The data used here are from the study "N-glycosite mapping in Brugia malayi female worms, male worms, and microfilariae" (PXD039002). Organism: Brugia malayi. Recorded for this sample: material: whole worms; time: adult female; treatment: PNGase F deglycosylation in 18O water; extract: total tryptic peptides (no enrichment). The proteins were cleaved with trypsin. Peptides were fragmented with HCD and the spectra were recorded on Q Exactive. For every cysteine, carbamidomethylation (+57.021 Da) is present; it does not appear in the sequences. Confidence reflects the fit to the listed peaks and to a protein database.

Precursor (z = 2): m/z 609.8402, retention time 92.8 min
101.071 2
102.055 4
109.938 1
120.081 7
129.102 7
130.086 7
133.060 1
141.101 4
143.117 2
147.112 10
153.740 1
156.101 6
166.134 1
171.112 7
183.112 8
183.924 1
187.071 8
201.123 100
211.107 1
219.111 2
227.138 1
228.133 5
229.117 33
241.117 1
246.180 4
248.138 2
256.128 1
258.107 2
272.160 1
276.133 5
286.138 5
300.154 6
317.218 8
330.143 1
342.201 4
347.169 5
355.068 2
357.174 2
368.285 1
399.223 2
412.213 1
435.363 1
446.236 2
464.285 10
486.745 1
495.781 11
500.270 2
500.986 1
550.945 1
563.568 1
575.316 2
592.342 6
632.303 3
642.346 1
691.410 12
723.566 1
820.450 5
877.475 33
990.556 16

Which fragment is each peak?
mz,ion
147.112,y1 +K
246.180,y2 +V
317.218,y3 +A
464.285,y4 +F
592.342,y5 +Q
691.410,y6 +V
820.450,y7 +E
877.475,y8 +G
990.556,y9 +L
495.781,y9^2
229.117,b2 +DI
342.201,b3 +L
399.223,b4 +G
129.102,y1-H2O
130.086,y1-NH3
575.316,y5-NH3
211.107,b2-H2O
201.123,a2
143.117,int LG-CO
171.112,int LG
187.071,int GE
219.111,int FA
228.133,int VQ
248.138,int QF-CO
276.133,int QF
286.138,int GEV
300.154,int LGE
347.169,int QFA
357.174,int EVQ
446.236,int VQFA
101.071,immonium Q
102.055,immonium E
120.081,immonium F

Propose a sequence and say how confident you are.
DILGEVQFAVK 99%